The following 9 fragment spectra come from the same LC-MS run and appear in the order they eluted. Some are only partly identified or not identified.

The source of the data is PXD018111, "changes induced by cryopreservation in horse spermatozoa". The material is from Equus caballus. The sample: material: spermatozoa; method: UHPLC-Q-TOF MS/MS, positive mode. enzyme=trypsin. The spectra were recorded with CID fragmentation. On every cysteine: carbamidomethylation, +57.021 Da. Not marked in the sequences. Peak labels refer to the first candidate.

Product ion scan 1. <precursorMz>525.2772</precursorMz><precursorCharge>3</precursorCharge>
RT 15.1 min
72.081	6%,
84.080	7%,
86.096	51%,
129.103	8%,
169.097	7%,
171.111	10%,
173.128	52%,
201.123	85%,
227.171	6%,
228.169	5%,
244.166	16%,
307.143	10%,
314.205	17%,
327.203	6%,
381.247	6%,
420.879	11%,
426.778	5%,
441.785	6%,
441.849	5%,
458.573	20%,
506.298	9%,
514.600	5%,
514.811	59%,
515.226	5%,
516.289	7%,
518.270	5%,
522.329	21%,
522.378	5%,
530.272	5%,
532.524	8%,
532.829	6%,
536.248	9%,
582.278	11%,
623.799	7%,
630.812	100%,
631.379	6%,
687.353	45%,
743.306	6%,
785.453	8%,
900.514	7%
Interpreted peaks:
mz,ion
72.081,imm(V)
84.080,imm(K-NH3)
86.096,imm(L/I)
129.103,y1-H2O
169.097,int PA
173.128,a2
201.123,b2
307.143,y2
314.205,b3
381.247,int PAIV
420.879,y11+++
458.573,y12+++
582.278,y10++
630.812,y11++
687.353,y12++
743.306,y6
Match: SIIPAIVHHSPDCK 0.90
PTMs: only the fixed ones; Molecular formula: C69H112N20O20S; Precursor mass error: +1.0 ppm; Intensity explained: 66%; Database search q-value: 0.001; Protein: L-lactate dehydrogenase (LDHC, A0A5F5PIH4); Neutral mass: 1572.810 Da

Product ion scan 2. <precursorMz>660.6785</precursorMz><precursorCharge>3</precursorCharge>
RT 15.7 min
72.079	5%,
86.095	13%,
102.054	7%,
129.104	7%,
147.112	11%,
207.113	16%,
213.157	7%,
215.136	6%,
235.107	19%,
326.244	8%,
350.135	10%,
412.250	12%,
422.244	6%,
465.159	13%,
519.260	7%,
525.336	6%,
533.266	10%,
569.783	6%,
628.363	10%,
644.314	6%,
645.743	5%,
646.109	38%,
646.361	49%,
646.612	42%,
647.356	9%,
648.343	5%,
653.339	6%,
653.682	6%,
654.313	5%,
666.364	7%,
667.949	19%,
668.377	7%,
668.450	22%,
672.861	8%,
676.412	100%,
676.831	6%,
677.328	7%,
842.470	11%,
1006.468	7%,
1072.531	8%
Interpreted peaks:
mz,ion
72.079,imm(V)
102.054,imm(E)
147.112,y1
519.260,b8++
569.783,b9++
628.363,y6
676.831,b11++
677.328,b11++ isotope
Match: KRNPEPWETVDPSVPTK 0.90
PTMs: none; Molecular formula: C88H138N24O28; Precursor mass error: +1.2 ppm; Intensity explained: 11%; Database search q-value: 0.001; Neutral mass: 1979.014 Da

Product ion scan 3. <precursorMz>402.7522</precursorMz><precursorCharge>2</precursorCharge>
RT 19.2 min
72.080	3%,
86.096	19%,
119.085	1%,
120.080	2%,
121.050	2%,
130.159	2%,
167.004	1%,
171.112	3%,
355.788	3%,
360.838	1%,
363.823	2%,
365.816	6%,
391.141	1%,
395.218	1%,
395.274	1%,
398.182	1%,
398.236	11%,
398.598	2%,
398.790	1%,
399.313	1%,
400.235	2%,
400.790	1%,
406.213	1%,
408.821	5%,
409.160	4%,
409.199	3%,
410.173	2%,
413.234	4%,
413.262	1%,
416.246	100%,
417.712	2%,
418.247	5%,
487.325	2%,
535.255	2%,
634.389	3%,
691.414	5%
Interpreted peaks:
mz,ion
72.080,imm(V)
86.096,imm(L/I)
120.080,imm(F)
171.112,b2
487.325,y5
634.389,y6
691.414,y7
Match: LGFAGLVK 0.55; else other 0.45
Neutral mass: 803.490 Da

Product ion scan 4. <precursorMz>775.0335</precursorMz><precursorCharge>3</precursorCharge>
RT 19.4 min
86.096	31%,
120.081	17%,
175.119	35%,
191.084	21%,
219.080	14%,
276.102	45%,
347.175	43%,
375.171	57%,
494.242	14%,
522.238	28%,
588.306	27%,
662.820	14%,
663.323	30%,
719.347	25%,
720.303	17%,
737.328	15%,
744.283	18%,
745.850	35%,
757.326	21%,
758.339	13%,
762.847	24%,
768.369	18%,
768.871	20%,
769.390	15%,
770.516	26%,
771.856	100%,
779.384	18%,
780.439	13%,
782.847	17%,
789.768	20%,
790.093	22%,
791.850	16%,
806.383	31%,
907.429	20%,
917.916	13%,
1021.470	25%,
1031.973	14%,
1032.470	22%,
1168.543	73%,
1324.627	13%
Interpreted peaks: none
Match: unidentified
Neutral mass: 2322.079 Da

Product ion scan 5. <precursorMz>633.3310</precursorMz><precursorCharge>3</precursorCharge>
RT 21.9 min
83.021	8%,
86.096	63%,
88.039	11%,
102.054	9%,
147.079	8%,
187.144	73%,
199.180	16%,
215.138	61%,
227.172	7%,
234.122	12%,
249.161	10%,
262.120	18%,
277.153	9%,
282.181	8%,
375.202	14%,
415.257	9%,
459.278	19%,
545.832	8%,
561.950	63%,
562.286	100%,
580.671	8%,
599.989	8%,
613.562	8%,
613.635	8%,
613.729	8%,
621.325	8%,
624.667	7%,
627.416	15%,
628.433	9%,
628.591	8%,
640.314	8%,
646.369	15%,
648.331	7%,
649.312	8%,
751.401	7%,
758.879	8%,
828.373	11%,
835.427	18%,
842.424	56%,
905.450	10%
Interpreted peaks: none
Match: unknown
Neutral mass: 1896.971 Da

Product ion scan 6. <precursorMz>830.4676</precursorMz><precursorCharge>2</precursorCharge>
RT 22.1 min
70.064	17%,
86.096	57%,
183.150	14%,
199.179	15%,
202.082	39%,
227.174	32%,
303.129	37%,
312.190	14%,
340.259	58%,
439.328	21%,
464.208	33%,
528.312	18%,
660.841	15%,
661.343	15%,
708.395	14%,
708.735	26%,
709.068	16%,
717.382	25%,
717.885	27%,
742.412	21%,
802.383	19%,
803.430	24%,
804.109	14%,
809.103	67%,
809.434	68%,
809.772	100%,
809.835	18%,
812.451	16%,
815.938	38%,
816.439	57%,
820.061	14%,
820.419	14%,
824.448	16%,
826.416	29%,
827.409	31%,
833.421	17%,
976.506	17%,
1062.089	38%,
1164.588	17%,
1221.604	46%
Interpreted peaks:
mz,ion
86.096,imm(L/I)
199.179,a2
227.174,b2
303.129,int GSTG
340.259,b3
439.328,b4
464.208,y4
660.841,y13++
661.343,y13++ isotope
717.382,y14++
717.885,y14++ isotope
976.506,y9
1164.588,y11
1221.604,y12
Match: ILLVGSTGQTLLSSDR 0.90
PTMs: none; Molecular formula: C71H126N20O25; Precursor mass error: +0.2 ppm; Intensity explained: 35%; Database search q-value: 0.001; Protein: Pyruvate kinase (PKM, A0A3Q2I196); Neutral mass: 1658.921 Da

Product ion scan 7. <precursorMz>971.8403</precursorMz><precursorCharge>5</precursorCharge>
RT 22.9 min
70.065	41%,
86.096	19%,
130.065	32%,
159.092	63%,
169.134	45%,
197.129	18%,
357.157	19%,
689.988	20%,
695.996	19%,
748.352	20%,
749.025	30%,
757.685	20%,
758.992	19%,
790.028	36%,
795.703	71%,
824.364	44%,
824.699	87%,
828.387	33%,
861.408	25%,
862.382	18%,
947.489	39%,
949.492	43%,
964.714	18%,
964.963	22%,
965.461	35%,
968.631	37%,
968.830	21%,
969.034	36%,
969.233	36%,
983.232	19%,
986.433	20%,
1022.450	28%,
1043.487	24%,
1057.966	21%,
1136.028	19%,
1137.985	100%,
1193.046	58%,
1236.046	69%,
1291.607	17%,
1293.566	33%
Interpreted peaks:
mz,ion
70.065,imm(P)
86.096,imm(L/I)
159.092,imm(W)
169.134,int PV-CO
197.129,int PV
757.685,b18+++
758.992,y18+++
795.703,b19+++
824.364,y20+++
824.699,y20+++ isotope
862.382,y21+++
1022.450,y16++
1057.966,y17++
1136.028,b18++
1137.985,y18++
1193.046,b19++
1236.046,y20++
Match: RPPNCDIYKDVLHCTNTWNPVCATDDITYHNICTFCQQK 0.60; else other 0.40
Neutral mass: 4854.165 Da

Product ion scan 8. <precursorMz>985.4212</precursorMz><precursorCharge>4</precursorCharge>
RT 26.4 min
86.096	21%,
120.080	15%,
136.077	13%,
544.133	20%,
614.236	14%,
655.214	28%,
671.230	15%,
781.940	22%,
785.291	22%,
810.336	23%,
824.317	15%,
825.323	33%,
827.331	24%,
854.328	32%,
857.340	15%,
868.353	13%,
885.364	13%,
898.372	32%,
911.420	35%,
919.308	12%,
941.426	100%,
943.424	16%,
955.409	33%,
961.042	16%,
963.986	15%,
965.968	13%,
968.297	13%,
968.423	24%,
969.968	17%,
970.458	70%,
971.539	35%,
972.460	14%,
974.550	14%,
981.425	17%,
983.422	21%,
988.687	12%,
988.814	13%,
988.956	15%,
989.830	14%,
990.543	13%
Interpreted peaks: none
Match: no peptide assigned
Neutral mass: 3937.656 Da

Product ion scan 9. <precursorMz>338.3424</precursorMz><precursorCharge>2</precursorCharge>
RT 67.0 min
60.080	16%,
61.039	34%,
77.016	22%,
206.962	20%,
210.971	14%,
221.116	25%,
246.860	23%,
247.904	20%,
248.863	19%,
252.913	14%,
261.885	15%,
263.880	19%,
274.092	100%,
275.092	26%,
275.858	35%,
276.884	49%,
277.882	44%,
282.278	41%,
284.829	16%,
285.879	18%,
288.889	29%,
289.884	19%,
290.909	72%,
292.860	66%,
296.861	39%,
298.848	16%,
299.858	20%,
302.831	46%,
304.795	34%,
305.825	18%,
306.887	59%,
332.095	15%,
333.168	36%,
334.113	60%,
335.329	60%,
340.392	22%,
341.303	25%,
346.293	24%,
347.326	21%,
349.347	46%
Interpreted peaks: none
Match: none found
Neutral mass: 674.670 Da